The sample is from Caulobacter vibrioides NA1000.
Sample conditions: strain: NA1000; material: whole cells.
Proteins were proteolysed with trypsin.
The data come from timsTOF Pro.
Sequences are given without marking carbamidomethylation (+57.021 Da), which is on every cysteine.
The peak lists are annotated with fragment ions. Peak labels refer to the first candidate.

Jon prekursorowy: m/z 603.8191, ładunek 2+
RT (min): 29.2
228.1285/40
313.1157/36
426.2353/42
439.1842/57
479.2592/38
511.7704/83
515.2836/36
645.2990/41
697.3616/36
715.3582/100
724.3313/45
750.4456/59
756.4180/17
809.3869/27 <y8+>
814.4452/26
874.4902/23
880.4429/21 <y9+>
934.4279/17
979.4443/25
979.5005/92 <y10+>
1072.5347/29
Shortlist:
1. AGVVAAHPPM[+15.9949]GAL (0.90)
Monoisotopic mass: 1205.6227 Da | Mass error: +0.8 ppm | Bond coverage: 3 of 12 | Organism: Caulobacter vibrioides | Measured neutral mass: 1205.624 Da | Residues whose order the peaks leave open: A1-V3, A6-L13